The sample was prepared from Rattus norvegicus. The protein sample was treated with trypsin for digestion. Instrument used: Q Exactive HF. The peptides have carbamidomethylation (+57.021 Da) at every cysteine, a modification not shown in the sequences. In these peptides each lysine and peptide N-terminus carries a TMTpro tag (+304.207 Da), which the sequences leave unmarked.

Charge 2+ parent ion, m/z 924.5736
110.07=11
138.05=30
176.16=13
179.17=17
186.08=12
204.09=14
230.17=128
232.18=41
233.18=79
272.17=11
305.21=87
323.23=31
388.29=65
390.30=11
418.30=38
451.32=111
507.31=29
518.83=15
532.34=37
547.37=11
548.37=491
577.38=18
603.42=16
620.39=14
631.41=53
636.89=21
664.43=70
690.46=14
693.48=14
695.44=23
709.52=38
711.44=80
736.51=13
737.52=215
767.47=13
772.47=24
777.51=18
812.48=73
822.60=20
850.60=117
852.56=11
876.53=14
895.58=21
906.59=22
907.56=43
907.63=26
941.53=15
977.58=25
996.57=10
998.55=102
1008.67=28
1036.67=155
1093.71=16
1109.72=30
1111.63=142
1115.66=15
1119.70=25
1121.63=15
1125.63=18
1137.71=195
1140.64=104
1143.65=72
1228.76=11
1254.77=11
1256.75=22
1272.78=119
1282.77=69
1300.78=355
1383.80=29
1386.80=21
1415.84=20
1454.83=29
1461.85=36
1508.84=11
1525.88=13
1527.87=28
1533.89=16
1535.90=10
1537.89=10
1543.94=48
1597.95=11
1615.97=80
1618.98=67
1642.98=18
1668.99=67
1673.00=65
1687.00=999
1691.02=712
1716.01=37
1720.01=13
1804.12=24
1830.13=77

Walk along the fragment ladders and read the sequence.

The precursor appears at m/z 924.5736 with charge 2+; its neutral mass is 1847.133 Da.

y series from the C-terminal end, starting value H2O + H+ (19.018):
y1 451.32: +432.30 = K(+304.21)
y2 548.37: +97.05 = P
y3 711.44: +163.07 = Y
y4 812.48: +101.04 = T
y5 941.53: +129.05 = E
y6 998.55: +57.02 = G
y7 1111.63: +113.08 = L/I
Step from the last y ion to MH+: 736.51 = K(+304.21) with the terminal +304.21

For the b series, read from the N-terminus and start from a proton (1.007):
b1 737.52: +736.51 = K(+304.21) with the terminal +304.21
b2 850.60: +113.08 = L/I
b3 907.63: +57.03 = G
b4 1036.67: +129.04 = E
b5 1137.71: +101.04 = T
b6 1300.78: +163.07 = Y
Beyond the last b ion, up to the whole peptide (MH+, less water): 529.35 = possibly K(+304.21) + P

The sequence assigned to this spectrum is KLGETYPK, and its computed mass is 1847.134 Da. The steps do not tell L from I, so the letters chosen there are not shown by the ladders.

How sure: confident, 99%
Marked peaks: tag ion (305.21), y1 (451.32), b4^2 (518.83), y2 (548.37), a1 (709.52), y3 (711.44), b1 (737.52), y4 (812.48), a2 (822.60), b2 (850.60), b3 (907.63), y5 (941.53), y6 (998.55), a4 (1008.67), b4 (1036.67), a5 (1109.72), y7 (1111.63), b5-18 (1119.70), b5 (1137.71), a6 (1272.78), b6-18 (1282.77), b6 (1300.78)